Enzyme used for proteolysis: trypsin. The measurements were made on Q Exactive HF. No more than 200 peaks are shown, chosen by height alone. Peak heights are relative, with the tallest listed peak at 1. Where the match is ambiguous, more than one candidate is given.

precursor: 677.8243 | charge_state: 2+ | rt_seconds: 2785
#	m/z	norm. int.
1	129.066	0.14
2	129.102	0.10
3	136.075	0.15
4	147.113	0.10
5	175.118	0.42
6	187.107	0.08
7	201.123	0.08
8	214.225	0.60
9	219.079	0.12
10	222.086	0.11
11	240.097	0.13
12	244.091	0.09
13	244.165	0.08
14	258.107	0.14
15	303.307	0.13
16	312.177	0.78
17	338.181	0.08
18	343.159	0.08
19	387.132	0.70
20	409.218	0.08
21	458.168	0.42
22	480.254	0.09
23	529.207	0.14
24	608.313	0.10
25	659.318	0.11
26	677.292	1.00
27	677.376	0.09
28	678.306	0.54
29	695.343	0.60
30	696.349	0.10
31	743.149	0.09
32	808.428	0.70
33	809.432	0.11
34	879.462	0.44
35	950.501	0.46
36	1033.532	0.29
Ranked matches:
1. EQM[Oxidation]AALSQAAYR (prob. 99%)
Mods: oxidation on M3 | Chemical formula: C56H91N17O20S | Calculated monoisotopic mass: 1353.6347 Da | Explained intensity: 56% | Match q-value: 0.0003 | From protein: Otoancorin (Otoa, A0A2B4SUC9) | Protein positions: 184-195 | Precursor neutral mass: 1353.634 Da
Fragment matches: 136.08 = Imm-Y | 175.12 = y1 | 201.12 = int LS | 219.08 = int M[Oxidation]A | 240.10 = b2-H2O | 258.11 = b2 | 338.18 = y2 | 387.13 = b3-H2O | 409.22 = y3 | 458.17 = b4-H2O | 480.25 = y4 | 529.21 = b5-H2O | 608.31 = y5 | 695.34 = y6 | 696.35 = y6 isotope | 808.43 = y7 | 809.43 = y7 isotope | 879.46 = y8 | 950.50 = y9 | 1033.53 = y10-CH4SO